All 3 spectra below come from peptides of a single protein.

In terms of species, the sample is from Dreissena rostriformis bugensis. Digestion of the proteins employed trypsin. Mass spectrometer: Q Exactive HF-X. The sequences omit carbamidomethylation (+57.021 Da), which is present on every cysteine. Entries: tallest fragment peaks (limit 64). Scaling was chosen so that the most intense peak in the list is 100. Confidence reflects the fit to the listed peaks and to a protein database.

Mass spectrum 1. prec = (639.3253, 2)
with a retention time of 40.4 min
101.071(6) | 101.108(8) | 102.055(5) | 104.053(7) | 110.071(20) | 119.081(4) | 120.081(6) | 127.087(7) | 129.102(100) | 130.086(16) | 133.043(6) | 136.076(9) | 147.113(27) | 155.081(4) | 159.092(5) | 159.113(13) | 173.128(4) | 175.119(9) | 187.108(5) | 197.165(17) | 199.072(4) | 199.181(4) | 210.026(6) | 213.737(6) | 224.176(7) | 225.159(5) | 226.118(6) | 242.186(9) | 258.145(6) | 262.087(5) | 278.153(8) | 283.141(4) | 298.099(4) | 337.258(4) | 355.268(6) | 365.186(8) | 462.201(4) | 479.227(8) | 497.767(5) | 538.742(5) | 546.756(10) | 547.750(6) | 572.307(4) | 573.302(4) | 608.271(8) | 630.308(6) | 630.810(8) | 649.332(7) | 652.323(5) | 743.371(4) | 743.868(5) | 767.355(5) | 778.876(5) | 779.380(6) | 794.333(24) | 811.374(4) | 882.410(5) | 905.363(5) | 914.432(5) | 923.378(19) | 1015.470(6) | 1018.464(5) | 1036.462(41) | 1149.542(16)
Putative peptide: KLLEGEENSMK [99%]
Peak assignments:
* 101.108 = a1
* 102.055 = imm E
* 104.053 = imm M
* 129.102 = y1-H2O
* 130.086 = y1-NH3
* 147.113 = y1
* 224.176 = b2-H2O
* 225.159 = b2-NH3
* 242.186 = b2
* 278.153 = y2
* 337.258 = b3-H2O
* 355.268 = b3
* 365.186 = y3
* 479.227 = y4
* 608.271 = y5
* 630.810 = prec-NH3^2
* 794.333 = y7
* 905.363 = y8-H2O
* 923.378 = y8
* 1036.462 = y9
* 1149.542 = y10

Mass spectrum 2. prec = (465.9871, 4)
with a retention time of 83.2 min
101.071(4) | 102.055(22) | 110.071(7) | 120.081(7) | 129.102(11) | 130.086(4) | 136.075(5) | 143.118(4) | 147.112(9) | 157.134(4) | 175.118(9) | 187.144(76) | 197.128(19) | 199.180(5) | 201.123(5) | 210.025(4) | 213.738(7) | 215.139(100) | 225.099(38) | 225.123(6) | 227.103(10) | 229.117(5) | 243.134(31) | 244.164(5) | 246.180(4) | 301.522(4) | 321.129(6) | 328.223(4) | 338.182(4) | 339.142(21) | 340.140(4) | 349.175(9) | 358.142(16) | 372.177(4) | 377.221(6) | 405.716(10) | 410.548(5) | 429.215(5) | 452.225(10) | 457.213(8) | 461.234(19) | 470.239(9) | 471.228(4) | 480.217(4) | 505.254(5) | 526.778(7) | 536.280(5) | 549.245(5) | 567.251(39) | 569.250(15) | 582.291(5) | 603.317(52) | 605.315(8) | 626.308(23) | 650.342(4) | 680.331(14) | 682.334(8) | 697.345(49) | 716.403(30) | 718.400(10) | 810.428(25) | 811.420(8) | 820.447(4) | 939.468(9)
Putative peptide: SHNLDLELEIACYRK [99%]
Peak assignments:
* 102.055 = imm E
* 110.071 = imm H
* 129.102 = y1-H2O
* 130.086 = y1-NH3
* 136.075 = imm Y
* 147.112 = y1
* 225.099 = b2
* 321.129 = b3-H2O
* 339.142 = b3
* 349.175 = y5^2
* 372.177 = internal ELE
* 405.716 = y6^2
* 452.225 = b4
* 461.234 = y7-H2O^2
* 470.239 = y7^2
* 480.217 = internal HNLD
* 526.778 = y8^2
* 549.245 = b5-H2O
* 567.251 = b5
* 582.291 = y9-H2O^2
* 626.308 = y4
* 680.331 = b6
* 697.345 = y5
* 810.428 = y6
* 939.468 = y7

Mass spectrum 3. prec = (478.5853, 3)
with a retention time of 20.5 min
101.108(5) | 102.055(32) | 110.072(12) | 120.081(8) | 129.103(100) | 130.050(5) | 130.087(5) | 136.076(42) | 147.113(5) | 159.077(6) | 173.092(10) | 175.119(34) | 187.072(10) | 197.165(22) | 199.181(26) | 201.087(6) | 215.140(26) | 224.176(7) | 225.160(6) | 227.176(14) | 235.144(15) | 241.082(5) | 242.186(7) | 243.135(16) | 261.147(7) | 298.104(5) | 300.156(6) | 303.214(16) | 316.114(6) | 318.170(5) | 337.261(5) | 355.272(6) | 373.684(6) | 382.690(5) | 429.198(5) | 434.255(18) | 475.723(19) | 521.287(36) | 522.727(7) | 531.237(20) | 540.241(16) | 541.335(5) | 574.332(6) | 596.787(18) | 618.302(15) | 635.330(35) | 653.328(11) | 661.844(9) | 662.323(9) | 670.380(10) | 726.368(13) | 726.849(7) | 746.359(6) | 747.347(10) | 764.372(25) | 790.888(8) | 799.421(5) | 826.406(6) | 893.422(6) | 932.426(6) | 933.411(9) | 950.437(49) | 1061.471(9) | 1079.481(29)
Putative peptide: KLLEGEENSMKR [99%]
Peak assignments:
* 101.108 = a1
* 102.055 = imm E
* 159.077 = internal EG-CO
* 175.119 = y1
* 187.072 = internal EG
* 199.181 = internal LL-CO
* 215.140 = internal LE-CO
* 224.176 = b2-H2O
* 225.160 = b2-NH3
* 227.176 = internal LL
* 242.186 = b2
* 243.135 = internal LE
* 261.147 = y4^2
* 298.104 = internal EGE-H2O
* 300.156 = internal LEG
* 303.214 = y2
* 316.114 = internal EGE
* 318.170 = y5^2
* 337.261 = b3-H2O
* 355.272 = b3
* 373.684 = y6-H2O^2
* 382.690 = y6^2
* 429.198 = internal LEGE
* 434.255 = y3
* 475.723 = y8^2
* 521.287 = y4
* 531.237 = y9-H2O^2
* 540.241 = y9^2
* 541.335 = b5
* 596.787 = y10^2
* 618.302 = y5-NH3
* 635.330 = y5
* 653.328 = y11^2
* 670.380 = b6
* 746.359 = y6-H2O
* 747.347 = y6-NH3
* 764.372 = y6
* 799.421 = b7
* 893.422 = y7
* 932.426 = y8-H2O
* 933.411 = y8-NH3
* 950.437 = y8
* 1061.471 = y9-H2O
* 1079.481 = y9

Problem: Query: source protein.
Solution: Uncharacterized protein (DPMN_148574, A0A9D4FC52, Dreissena polymorpha).

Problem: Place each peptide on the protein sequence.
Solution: SHNLDLELEIACYRK (129-143), KLLEGEENSMK (143-153), KLLEGEENSMKR (143-154).

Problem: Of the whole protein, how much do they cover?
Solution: Of 342 residues, they cover 26 (8%).